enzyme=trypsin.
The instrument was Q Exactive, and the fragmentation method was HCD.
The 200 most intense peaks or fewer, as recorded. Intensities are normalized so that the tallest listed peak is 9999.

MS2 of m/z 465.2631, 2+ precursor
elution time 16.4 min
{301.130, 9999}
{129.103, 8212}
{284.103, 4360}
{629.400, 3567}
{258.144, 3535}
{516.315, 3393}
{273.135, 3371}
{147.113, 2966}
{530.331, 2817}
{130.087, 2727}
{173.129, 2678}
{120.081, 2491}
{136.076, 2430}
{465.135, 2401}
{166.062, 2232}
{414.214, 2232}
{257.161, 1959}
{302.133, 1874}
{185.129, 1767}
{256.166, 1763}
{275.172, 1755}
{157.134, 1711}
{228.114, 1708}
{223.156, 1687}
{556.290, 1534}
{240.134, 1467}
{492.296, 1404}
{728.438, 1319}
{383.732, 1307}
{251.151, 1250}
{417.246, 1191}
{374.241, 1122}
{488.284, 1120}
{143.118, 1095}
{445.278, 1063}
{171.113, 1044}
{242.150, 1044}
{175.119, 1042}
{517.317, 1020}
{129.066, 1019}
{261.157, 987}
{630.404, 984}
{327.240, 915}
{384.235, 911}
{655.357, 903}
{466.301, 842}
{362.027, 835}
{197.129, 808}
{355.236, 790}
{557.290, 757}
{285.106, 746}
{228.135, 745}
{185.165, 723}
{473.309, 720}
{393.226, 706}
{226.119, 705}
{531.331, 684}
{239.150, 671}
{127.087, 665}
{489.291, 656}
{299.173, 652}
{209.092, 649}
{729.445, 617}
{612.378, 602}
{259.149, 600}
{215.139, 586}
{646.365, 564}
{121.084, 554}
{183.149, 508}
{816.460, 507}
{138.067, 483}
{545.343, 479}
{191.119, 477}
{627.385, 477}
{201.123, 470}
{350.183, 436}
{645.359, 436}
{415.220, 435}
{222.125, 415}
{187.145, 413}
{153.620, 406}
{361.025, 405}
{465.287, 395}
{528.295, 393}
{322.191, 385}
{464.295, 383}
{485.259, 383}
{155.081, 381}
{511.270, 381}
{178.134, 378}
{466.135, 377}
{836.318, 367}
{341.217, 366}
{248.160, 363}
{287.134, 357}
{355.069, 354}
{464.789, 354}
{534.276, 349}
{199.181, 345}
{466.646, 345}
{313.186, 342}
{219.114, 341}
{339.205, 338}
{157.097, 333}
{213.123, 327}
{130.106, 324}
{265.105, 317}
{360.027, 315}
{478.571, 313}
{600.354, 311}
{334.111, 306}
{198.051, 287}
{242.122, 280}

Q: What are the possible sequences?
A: YHIAAVQK [firm]

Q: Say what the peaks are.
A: b2 301.130, y1-H2O 129.103, y6 629.400, y2-NH3 258.144, y5 516.315, a2 273.135, y1 147.113, y1-NH3 130.087, imm Y 136.076, b3 414.214, y2-H2O 257.161, b2 iso1 302.133, int IAA 256.166, y2 275.172, b5 556.290, y7++ 383.732, y3 374.241, y4 445.278, int AAV 242.150, y5 iso1 517.317, y6 iso1 630.404, y7++ iso1 384.235, b6 655.357, int IAAV 355.236, b5 iso1 557.290, int HIAA 393.226, int AVQ 299.173, y6-NH3 612.378, y2-NH3 iso1 259.149, b3 iso1 415.220, a5 528.295, int HIA 322.191, y1-H2O iso1 130.106

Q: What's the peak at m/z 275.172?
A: The signal at m/z 275.172 is annotated y2: the last 2 residues (QK), charge 1+.

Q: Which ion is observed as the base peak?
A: m/z 301.130 is labelled b2, which refers to the first 2 residues (YH), charge 1+.

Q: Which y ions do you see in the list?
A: y1, y2, y3, y4, y5, y6 and y7.

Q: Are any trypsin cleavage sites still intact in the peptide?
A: None were missed.